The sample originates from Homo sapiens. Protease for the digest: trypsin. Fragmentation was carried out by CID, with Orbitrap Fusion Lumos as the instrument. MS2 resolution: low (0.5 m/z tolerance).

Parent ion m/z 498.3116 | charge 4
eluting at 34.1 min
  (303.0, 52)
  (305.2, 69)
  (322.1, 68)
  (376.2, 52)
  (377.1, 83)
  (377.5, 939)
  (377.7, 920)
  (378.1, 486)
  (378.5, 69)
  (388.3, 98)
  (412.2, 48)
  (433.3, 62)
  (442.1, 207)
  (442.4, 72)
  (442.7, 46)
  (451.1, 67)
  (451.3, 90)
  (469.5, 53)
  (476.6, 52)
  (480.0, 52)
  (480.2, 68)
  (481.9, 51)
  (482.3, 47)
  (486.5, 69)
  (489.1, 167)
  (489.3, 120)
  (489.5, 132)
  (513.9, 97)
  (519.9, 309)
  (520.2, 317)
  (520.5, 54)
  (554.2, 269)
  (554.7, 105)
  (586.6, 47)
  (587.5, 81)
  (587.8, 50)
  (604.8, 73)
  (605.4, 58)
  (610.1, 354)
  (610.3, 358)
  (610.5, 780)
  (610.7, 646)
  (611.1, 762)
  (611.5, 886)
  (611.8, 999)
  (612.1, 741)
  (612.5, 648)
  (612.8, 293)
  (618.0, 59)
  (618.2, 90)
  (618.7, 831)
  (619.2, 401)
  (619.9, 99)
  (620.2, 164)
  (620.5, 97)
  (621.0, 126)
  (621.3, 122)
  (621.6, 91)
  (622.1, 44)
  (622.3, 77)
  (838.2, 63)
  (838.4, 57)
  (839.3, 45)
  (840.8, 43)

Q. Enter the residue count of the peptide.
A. Length: 8 residues.

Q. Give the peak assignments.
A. 442.1 (y_4(2+)), 451.3 (y_1), 520.2 (y_7(3+)), 554.2 (b_4(2+) or y_6-18(2+)), 619.2 (b_5(2+))

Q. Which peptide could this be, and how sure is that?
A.
  (tmtpro)-QK(tmtpro)LEEFRK(tmtpro) 0.90

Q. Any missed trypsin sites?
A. 2 (after K2 and R7).